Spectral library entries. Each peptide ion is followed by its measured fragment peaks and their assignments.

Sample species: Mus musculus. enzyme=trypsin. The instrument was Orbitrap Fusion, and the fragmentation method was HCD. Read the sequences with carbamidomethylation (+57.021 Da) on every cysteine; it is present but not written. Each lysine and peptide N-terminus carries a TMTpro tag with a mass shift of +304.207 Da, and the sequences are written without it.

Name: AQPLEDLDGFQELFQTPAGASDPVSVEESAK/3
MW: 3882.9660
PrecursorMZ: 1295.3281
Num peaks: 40
120.081 19 immonium F
138.056 16
168.066 10
173.496 100
173.506 32
204.087 13
213.088 10 DP internal
230.114 10 QT internal
258.110 17 QE internal
276.135 17 FQ internal
292.103 11
376.254 21 b1
451.323 34 y1
476.942 9
476.984 12
477.021 10
499.217 18 PAGASD internal
504.314 71 b2
522.361 15 y2
536.308 15
609.392 26 y3
622.330 12
714.452 20 b4
738.440 13 y4
824.417 16
843.491 24 b5
867.481 36 y5
874.461 13 y15^2
958.524 35 b6
1053.581 26 y7
1071.604 18 b7
1134.627 10
1177.959 10
1186.631 25 b8
1215.216 10
1243.655 16 b9
1249.700 41 y9
1331.030 9
1390.718 23 b10
1929.093 10
Estimated confidence: 99%

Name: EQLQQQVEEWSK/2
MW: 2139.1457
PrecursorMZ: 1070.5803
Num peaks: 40
173.497 100
173.506 22
199.072 11
201.088 11
230.171 19
233.181 10
240.135 18
266.152 9
288.120 11
305.216 13 cleaved tag
309.192 10
310.102 11
328.115 16
337.188 29
346.125 27
372.685 9
388.289 18
399.153 11
417.163 35
434.259 21 b1
444.033 10
451.321 30 y1
476.863 13
538.353 12 y2
562.318 19 b2
640.897 31
675.399 12 b3
724.436 26 y3
803.461 12 b4
843.391 13
861.155 10
931.522 19 b5
942.538 16
1059.579 22 b6
1280.791 14
1287.693 12 b8
1325.708 13
1416.732 13 b9
1576.913 12
1848.352 15
Estimated confidence: 99%